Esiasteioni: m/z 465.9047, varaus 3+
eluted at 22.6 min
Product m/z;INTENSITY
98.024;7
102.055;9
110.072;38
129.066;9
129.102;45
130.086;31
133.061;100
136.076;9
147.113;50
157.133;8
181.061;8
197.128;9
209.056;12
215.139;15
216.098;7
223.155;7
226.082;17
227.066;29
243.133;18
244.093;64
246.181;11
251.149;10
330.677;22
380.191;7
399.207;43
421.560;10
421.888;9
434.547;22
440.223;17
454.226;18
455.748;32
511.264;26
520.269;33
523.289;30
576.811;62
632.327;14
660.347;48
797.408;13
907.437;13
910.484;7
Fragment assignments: imm(E) at 102.055, imm(H) at 110.072, y1-H2O at 129.102, y1-NH3 at 130.086, imm(Y) at 136.076, y1 at 147.113, LE-CO internal at 215.139, a2 at 216.098, LH-CO internal at 223.155, b2-H2O at 226.082, b2-NH3 at 227.066, LE internal at 243.133, b2 at 244.093, y2 at 246.181, LH internal at 251.149, y6^2 at 330.677, ELH internal at 380.191, y7^2 at 399.207, y8^2 at 455.748, y9-H2O^2 at 511.264, y9^2 at 520.269, y5 at 523.289, y10^2 at 576.811, y11-NH3^2 at 632.327, y6 at 660.347, y7 at 797.408, y8 at 910.484
Best hit: DQLELHHGGYVK (confidence 99%)
Modifications: none
Molecular formula: C62H94N18O19
Precursor mass error: -1.4 ppm
Matched intensity: 74%
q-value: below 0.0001
Protein match: Thioredoxin reductase (Pden_2208, A1B456)
Residues: 264-275
Taxon: Paracoccus denitrificans
Precursor neutral mass: 1394.692 Da

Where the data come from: Taxonomy: Paracoccus denitrificans SD1. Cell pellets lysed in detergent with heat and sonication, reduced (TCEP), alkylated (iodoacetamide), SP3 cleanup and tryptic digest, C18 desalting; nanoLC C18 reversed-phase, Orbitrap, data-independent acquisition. Sample conditions: material: cells. The proteins were cleaved with trypsin. Precursors were fragmented using HCD; instrument: Orbitrap Exploris 480.